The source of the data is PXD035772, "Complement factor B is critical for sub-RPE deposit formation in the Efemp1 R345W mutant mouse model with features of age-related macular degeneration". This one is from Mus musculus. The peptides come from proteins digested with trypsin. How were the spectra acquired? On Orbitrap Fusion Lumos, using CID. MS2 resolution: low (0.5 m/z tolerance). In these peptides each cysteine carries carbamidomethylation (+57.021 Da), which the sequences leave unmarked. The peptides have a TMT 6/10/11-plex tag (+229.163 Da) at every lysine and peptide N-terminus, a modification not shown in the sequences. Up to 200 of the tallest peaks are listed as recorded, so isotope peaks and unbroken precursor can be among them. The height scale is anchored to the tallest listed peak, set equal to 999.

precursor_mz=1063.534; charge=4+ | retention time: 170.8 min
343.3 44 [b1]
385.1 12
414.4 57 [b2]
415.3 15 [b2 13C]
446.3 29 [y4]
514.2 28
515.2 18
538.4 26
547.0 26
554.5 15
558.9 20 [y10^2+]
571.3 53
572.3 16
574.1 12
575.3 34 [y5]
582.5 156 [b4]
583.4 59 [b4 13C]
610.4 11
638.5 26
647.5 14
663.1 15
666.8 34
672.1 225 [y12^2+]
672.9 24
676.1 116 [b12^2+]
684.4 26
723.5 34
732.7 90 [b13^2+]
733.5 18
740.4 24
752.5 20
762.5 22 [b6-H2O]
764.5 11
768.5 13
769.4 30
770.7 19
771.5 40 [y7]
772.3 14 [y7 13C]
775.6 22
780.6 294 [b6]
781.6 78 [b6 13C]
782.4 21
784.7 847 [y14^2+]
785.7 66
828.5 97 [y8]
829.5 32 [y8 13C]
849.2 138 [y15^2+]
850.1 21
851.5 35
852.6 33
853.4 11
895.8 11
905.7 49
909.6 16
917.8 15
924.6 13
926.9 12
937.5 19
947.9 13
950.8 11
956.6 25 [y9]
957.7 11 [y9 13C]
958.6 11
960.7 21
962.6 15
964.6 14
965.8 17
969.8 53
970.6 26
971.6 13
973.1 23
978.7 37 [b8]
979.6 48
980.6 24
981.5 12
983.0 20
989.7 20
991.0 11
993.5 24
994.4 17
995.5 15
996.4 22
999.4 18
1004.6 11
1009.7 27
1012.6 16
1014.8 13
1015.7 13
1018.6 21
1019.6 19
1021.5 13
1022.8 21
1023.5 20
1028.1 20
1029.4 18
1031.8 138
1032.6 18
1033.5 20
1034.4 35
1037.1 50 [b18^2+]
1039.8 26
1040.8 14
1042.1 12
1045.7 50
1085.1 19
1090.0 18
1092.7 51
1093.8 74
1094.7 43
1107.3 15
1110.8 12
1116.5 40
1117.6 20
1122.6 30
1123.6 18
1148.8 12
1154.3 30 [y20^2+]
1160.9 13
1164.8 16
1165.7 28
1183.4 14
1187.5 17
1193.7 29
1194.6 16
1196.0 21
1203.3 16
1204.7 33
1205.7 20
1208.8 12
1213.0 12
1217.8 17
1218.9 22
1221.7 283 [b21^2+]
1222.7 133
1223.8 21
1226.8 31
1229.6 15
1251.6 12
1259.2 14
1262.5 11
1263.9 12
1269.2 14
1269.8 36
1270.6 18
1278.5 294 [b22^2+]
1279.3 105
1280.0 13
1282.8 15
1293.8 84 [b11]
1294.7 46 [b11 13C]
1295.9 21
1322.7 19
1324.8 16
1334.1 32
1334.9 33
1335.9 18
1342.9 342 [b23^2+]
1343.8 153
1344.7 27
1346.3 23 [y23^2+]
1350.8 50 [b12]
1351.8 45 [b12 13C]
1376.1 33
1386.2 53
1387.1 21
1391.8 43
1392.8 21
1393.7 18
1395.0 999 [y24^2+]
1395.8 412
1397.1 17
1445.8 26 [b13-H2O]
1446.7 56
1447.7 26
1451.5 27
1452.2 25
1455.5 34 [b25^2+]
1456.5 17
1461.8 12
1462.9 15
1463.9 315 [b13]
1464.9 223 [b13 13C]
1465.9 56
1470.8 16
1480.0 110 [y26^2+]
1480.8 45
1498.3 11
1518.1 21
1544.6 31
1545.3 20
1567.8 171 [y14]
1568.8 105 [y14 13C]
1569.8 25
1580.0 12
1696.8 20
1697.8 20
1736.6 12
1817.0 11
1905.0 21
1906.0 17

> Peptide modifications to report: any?
No, there is none to report.

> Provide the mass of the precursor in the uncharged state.
Using (m/z − 1.00728) × 4, the mass is 4250.107 Da.

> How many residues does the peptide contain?
37 residues in total.

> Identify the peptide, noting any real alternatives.
IAPAPTPTDAEGLPQQQQLQQLEPQPECQGPVEAEAR (confident)

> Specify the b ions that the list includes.
b1, b2, b4, b6, b8, b11, b12, b13, b18, b21, b22, b23 and b25.

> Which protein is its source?
Protein phosphatase 1 regulatory subunit 3F (Ppp1r3f, Q9JIG4), residues 286 to 322.

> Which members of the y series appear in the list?
y4, y5, y7, y8, y9, y10, y12, y14, y15, y20, y23, y24 and y26.

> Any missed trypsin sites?
There are none.